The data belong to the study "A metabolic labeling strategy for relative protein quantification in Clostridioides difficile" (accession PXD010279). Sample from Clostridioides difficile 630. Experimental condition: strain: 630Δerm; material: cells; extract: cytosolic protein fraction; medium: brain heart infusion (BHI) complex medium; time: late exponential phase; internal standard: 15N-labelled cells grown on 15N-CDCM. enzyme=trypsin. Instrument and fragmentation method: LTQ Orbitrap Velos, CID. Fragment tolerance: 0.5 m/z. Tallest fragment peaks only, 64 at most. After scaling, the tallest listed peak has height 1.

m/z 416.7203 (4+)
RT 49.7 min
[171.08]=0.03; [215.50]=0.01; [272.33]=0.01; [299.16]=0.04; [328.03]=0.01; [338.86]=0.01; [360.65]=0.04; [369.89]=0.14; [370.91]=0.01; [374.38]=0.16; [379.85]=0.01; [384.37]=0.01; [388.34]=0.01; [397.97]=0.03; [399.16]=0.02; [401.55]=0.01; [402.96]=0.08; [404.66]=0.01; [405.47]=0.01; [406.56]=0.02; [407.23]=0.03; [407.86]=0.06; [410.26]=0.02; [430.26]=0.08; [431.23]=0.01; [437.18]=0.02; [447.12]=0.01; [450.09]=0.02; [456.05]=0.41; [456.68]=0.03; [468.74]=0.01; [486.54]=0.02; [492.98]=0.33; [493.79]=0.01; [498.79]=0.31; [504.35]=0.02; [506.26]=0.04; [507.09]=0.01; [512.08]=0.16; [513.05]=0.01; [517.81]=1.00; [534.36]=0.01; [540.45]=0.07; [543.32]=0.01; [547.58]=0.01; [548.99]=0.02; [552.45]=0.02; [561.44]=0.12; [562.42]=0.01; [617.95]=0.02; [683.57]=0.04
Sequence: IGQGTKPGMGGHLPGEK
How sure: 99%
Not ruled out: none close
Modifications: none
Precursor mass error: +0.6 ppm
Backbone bonds with an ion: 8 of 16
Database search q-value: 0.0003
From protein: Oxidative stress glutamate synthase (CD630_08280, Q18A21)
Position in protein: 231-247
Organism: Clostridioides difficile
Precursor neutral mass: 1662.852 Da
Order taken from the database: G4-K6, P7-M9, P14-K17
Explained peaks: b2 = 171.08 | b3 = 299.16 | y8^2+ = 397.97 | y4 = 430.26 | y4 M+1 = 431.23 | y14^3+ = 456.05 | b11^2+ = 492.98 | y15^3+ = 498.79 | y16-17^3+ or y16-18^3+ = 512.08 | y16^3+ = 517.81 | y11^2+ = 540.45 | b12-18^2+ = 552.45 | b12^2+ = 561.44 | y14^2+ = 683.57